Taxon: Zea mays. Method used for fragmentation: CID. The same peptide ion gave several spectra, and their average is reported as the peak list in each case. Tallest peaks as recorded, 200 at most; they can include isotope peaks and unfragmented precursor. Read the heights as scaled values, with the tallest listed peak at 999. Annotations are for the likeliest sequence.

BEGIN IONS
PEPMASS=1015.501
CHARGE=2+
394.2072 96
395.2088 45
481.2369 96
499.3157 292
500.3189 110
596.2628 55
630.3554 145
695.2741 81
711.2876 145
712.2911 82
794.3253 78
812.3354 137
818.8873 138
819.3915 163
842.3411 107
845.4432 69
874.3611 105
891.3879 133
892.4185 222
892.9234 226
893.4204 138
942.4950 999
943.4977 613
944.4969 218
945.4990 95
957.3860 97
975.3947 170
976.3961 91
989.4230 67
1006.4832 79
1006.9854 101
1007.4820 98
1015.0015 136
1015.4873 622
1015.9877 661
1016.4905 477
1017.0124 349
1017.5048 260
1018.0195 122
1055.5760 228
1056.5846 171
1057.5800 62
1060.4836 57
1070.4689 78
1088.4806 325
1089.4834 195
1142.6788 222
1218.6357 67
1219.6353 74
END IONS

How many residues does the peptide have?
Number of residues: 18.

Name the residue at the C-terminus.
Lysine, i.e. K.

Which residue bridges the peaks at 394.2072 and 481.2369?
The observed gap, 87.0297, agrees with the residue mass of serine (S), 87.0320.

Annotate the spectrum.
394.2072: b3 | 395.2088: b3 M+1 | 481.2369: b4 | 499.3157: y5 | 500.3189: y5 M+1 | 596.2628: b5 | 630.3554: y6 | 711.2876: b6 | 712.2911: b6 M+1 | 794.3253: b7-H2O | 812.3354: b7 | 818.8873: y15(2+) | 819.3915: y15(2+) M+1 | 845.4432: y8 | 892.4185: y16(2+) | 892.9234: y16(2+) M+1 | 893.4204: y16(2+) M+2 | 942.4950: y9 | 943.4977: y9 M+1 | 944.4969: y9 M+2 | 945.4990: y9 M+3 | 957.3860: b8-H2O | 975.3947: b8 | 976.3961: b8 M+1 | 1006.4832: prec-H2O(2+) | 1006.9854: prec-H2O(2+) M+1 | 1007.4820: prec-H2O(2+) M+2 | 1015.4873: prec(2+) | 1015.9877: prec(2+) M+1 | 1016.4905: prec(2+) M+2 | 1055.5760: y10 | 1056.5846: y10 M+1 | 1057.5800: y10 M+2 | 1060.4836: a9 | 1070.4689: b9-H2O | 1088.4806: b9 | 1089.4834: b9 M+1 | 1218.6357: y11 | 1219.6353: y11 M+1

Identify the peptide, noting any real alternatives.
VFFSN[+0.9840]DTYLPSQMPAALK 99%